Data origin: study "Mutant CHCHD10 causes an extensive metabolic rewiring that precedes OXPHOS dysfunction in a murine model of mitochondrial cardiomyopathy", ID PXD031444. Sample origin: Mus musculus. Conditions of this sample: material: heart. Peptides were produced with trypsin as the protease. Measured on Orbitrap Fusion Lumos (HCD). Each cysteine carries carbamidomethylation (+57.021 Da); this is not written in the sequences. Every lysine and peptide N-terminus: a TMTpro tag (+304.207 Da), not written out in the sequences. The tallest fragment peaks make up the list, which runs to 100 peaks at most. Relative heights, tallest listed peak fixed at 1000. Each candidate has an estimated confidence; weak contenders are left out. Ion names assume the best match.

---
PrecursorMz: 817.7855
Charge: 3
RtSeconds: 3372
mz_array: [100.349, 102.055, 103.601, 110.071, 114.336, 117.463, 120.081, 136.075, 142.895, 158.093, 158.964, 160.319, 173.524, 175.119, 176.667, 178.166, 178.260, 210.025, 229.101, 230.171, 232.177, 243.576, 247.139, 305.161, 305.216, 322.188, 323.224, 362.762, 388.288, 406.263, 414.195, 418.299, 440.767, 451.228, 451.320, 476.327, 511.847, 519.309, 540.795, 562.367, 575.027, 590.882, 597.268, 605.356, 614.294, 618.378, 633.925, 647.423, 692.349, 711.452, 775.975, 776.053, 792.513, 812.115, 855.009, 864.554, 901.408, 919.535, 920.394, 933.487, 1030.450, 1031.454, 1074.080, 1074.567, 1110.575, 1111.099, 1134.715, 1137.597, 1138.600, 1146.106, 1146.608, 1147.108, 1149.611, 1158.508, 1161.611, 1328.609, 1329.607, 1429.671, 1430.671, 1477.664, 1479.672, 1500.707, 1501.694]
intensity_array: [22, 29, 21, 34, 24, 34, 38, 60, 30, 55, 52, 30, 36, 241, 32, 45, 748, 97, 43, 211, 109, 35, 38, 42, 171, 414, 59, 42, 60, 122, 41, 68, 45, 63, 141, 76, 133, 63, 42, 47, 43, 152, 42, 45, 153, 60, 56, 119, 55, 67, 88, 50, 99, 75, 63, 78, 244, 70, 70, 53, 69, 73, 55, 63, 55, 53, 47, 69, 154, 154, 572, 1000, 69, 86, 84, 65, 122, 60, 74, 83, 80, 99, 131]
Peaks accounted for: 322.188 is y2; 901.408 is y7; 175.119 is y1; 305.216 is whole tag; 614.294 is y4; 590.882 is b6++; 511.847 is b4++; 406.263 is b1; 647.423 is b7++; 1500.707 is y13; 775.975 is b9++; 1158.508 is y9; 476.327 is b3++; 812.115 is p-NH3+++; 1430.671 is y12 iso1; 1031.454 is y8 iso1; 919.535 is b12++; 1030.450 is y8; 711.452 is b8++; 1328.609 is y11; 451.228 is y3; 855.009 is b11++; 1429.671 is y12; 136.075 is Y immonium; 158.093 is y1-NH3; 562.367 is b5++; 597.268 is y4-NH3; 305.161 is y2-NH3; 120.081 is F immonium; 102.055 is E immonium
Shortlist:
1. TLKATGLQEGTEYEFR, probability 99%
PTMs: only the fixed ones | Elemental formula: C97[13C]14H177N23[15N]4O34 | Calculated mass: 2450.3302 Da | Precursor mass error: +1.8 ppm | Share of listed intensity explained: 36% | Bond coverage: 13 of 15 | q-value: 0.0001 | Protein: Titin (Ttn, A2ASS6) | Residues: 21335-21350 | Protein's organism: Mus musculus | Order taken from the database: L2-K3, G10-T11